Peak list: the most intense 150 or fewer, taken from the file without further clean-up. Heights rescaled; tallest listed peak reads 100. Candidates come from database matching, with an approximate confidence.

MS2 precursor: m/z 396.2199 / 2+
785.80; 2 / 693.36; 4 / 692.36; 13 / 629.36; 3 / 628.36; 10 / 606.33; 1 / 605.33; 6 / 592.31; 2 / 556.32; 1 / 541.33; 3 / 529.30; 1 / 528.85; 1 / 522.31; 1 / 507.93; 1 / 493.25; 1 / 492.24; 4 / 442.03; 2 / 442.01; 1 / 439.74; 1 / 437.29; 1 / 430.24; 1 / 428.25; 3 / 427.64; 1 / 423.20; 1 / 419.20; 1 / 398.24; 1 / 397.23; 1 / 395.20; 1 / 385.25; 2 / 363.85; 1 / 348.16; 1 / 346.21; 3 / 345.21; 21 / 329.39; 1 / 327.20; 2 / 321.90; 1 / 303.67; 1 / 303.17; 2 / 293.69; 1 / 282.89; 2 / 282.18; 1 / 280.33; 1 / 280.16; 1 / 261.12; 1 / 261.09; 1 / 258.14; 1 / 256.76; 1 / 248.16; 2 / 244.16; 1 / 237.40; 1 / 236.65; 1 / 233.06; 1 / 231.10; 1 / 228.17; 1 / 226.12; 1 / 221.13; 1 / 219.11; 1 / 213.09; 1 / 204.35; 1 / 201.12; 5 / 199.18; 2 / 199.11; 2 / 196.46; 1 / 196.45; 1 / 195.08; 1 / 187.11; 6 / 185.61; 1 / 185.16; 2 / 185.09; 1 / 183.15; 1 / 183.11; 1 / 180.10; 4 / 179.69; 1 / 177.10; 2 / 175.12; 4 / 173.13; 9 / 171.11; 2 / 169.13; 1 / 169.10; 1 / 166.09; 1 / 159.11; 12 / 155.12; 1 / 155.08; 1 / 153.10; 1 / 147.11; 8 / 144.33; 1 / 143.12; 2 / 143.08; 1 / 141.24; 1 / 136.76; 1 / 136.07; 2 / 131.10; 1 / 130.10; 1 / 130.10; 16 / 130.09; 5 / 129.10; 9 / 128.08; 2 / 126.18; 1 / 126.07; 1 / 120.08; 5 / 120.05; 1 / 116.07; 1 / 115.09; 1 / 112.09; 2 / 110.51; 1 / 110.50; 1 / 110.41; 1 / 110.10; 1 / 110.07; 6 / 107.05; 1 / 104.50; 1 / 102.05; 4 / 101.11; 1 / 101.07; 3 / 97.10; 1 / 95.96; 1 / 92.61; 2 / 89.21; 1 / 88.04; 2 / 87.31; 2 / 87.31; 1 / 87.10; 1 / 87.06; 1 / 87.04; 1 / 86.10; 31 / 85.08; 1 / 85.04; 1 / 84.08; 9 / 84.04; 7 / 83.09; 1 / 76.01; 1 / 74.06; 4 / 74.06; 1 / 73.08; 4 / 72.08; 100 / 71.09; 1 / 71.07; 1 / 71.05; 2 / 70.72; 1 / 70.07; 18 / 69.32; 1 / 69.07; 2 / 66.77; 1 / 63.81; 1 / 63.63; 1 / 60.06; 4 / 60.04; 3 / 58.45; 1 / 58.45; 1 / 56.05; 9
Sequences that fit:
1. VSIM[+15.9949]PTK (very strong)
Formula: C34H62N8O11S; Calculated monoisotopic mass: 790.4259 Da; Explained intensity: 66%; Cleavages seen: 6 of 6; Neutral mass: 790.425 Da; Residues the ladder does not order: none
Ion assignments: [(147.11, "y1+ +K"), (248.16, "y2+ +T"), (345.21, "y3+ +P"), (492.24, "y4+ +M[+15.9949]"), (605.33, "y5+ +I"), (303.17, "y5++"), (692.36, "y6+ +S"), (187.11, "b2+ +VS"), (129.10, "y1-H2O+"), (130.09, "y1-NH3+"), (327.20, "y3-H2O+"), (428.25, "y4-CH4SO+"), (541.33, "y5-CH4SO+"), (628.36, "y6-CH4SO+"), (169.10, "b2-H2O+"), (282.18, "b3-H2O+"), (159.11, "a2+"), (171.11, "internal PT-CO"), (173.13, "internal SI-CO"), (183.11, "internal SI-H2O"), (199.11, "internal PT"), (201.12, "internal SI"), (261.12, "internal IM[+15.9949]"), (348.16, "internal SIM[+15.9949]"), (60.04, "immonium S"), (70.07, "immonium P"), (72.08, "immonium V"), (74.06, "immonium T"), (84.08, "immonium K-NH3"), (86.10, "immonium L/I"), (101.11, "immonium K"), (71.07, "immonium P 13C"), (73.08, "immonium V 13C"), (85.08, "immonium K-NH3 13C"), (87.10, "immonium L/I 13C"), (130.10, "y1-H2O+ 13C"), (303.67, "y5++ 13C"), (346.21, "y3+ 13C"), (493.25, "y4+ 13C"), (606.33, "y5+ 13C"), (629.36, "y6-CH4SO+ 13C"), (693.36, "y6+ 13C")]

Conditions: Sample species: Sparus aurata. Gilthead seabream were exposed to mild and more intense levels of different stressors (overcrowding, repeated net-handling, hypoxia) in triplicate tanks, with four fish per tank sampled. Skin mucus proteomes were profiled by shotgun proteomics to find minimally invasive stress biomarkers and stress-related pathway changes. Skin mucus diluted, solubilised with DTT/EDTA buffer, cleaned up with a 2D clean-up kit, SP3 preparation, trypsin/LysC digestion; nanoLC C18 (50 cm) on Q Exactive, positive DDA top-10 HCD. Sample details: material: skin mucus; treatment: hypoxia. The sample was digested using trypsin. Acquired on Q Exactive.